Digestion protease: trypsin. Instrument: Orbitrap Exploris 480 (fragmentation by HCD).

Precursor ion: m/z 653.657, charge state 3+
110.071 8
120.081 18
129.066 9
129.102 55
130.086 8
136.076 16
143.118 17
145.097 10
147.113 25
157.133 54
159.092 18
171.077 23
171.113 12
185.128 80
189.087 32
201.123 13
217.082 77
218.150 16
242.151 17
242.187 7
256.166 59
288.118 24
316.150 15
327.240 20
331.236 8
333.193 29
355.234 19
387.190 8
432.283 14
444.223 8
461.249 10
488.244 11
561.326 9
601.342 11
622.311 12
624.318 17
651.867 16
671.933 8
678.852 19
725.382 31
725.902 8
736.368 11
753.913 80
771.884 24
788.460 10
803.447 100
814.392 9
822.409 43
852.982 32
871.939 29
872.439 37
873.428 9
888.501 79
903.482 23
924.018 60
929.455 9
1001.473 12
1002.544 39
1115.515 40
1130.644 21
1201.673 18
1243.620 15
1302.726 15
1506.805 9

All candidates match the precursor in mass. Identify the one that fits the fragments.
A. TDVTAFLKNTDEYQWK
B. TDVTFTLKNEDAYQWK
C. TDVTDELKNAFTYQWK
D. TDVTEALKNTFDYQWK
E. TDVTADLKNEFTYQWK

Option: E; peptide: TDVTADLKNEFTYQWK. Matched fragment ions of the b and y series: 12 for A, 10 for B, 11 for C, 10 for D and 17 for E.

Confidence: near certain
Labelled peaks:
217.08 → b(2)+
129.10 → y(1)-H2O+
822.41 → y(13)++
1115.52 → y(8)+
872.44 → y(6)+
189.09 → a(2)+
333.19 → y(2)+
871.94 → y(14)++
147.11 → y(1)+
771.88 → y(12)++
288.12 → internal-TAD
678.85 → y(10)++
159.09 → Imm-W
120.08 → Imm-F
624.32 → y(4)+
136.08 → Imm-Y
316.15 → b(3)+
1243.62 → y(9)+
1001.47 → y(7)+
622.31 → y(9)++
736.37 → y(11)++
461.25 → y(3)+
929.46 → y(15)++
444.22 → y(3)-NH3+
130.09 → y(1)-NH3+
387.19 → internal-DVTA
Likely co-fragmented peptide: IAAVVGFTAKVDNIETLAK (3+), giving b(2)+ 185.13, y(2)+ 218.15, b(3)+ 256.17, y(3)+ 331.24, b(4)+ 355.23, y(4)+ 432.28, y(5)+ 561.33, y(8)+ 903.48, y(9)+ 1002.54, y(10)+ 1130.64, y(11)+ 1201.67, y(12)+ 1302.73